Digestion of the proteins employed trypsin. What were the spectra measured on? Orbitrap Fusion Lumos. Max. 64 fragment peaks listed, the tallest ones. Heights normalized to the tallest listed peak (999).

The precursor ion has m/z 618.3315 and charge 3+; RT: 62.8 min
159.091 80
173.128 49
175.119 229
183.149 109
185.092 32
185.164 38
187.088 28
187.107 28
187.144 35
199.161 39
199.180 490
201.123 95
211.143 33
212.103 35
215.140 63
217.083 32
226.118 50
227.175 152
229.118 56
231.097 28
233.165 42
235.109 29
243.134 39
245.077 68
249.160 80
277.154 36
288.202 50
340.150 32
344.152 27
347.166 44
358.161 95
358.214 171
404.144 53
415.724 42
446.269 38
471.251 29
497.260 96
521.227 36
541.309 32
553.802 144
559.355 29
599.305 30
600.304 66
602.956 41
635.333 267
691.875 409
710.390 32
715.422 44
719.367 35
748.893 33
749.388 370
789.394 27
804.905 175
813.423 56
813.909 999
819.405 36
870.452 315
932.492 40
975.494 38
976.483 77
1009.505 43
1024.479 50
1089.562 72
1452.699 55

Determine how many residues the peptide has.
Its length is 15 residues.

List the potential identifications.
1. LLEDLYLYDVLRGDR (confidence 0.99)

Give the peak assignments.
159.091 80 ?
173.128 49 ?
175.119 229 y1
183.149 109 ?
185.092 32 ?
185.164 38 ?
187.088 28 ?
187.107 28 ?
187.144 35 ?
199.161 39 ?
199.180 490 a2
201.123 95 DL-CO internal
211.143 33 ?
212.103 35 ?
215.140 63 ?
217.083 32 ED-CO internal
226.118 50 ?
227.175 152 b2
229.118 56 DL internal
231.097 28 ?
233.165 42 ?
235.109 29 ?
243.134 39 y4-H2O++
245.077 68 ED internal
249.160 80 LY-CO internal
277.154 36 LY internal
288.202 50 ?
340.150 32 LED-H2O internal
344.152 27 ?
347.166 44 y3
358.161 95 LED internal
358.214 171 y6++
404.144 53 ?
415.724 42 y7++
446.269 38 ?
471.251 29 ?
497.260 96 y8++
521.227 36 EDLY internal
541.309 32 ?
553.802 144 y9++
559.355 29 ?
599.305 30 ?
600.304 66 ?
602.956 41 ?
635.333 267 y10++
691.875 409 y11++
710.390 32 ?
715.422 44 y6
719.367 35 ?
748.893 33 ?
749.388 370 y12++
789.394 27 ?
804.905 175 y13-H2O++
813.423 56 y7-NH3
813.909 999 y13++
819.405 36 ?
870.452 315 y14++
932.492 40 ?
975.494 38 y8-H2O
976.483 77 y8-NH3
1009.505 43 ?
1024.479 50 ?
1089.562 72 y9-NH3
1452.699 55 ?

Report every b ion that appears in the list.
b2.

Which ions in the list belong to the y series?
y1, y3, y6, y7, y8, y9, y10, y11, y12, y13 and y14.